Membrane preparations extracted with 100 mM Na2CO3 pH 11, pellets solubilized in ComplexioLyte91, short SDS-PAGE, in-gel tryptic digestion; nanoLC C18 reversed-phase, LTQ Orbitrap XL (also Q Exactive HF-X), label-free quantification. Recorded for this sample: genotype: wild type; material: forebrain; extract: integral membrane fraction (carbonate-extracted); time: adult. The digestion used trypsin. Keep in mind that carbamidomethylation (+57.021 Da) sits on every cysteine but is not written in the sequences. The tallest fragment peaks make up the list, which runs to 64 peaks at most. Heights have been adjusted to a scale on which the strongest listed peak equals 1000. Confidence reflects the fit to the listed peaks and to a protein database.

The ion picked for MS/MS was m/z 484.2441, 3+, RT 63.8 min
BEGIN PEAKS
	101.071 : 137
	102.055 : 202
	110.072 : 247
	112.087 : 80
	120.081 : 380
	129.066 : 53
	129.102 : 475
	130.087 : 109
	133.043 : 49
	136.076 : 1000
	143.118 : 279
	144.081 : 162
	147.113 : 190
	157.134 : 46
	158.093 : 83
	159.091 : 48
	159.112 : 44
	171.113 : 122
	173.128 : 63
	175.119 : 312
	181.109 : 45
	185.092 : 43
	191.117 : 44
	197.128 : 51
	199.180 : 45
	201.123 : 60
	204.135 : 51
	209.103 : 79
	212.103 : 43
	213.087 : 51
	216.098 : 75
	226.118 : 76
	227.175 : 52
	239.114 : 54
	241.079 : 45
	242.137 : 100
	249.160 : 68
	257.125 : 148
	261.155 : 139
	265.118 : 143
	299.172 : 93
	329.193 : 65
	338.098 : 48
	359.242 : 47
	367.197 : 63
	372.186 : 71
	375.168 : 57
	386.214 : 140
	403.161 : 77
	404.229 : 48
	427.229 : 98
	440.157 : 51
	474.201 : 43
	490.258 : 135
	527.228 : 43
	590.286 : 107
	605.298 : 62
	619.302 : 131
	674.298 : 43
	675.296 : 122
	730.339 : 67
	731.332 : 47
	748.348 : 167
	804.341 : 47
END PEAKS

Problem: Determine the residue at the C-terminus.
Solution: K, lysine.

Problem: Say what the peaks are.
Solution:
immonium Q 101.07
immonium E 102.06
y1-H2O 129.10
y1-NH3 130.09
immonium Y 136.08
a2 143.12
y1 147.11
b2 171.11
y2 261.16
b3 299.17
y3-NH3 372.19
b4 427.23
y4 490.26
b5 590.29
y5 619.30
y6-H2O 730.34
y6 748.35

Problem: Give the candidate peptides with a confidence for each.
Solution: AVQQYLEETQNK [99%]

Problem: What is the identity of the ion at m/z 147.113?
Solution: Peak m/z 147.113 -> y1: the last residue (K), charge 1+.

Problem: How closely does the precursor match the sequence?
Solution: Theoretical m/z 484.2439; mass error +0.3 ppm.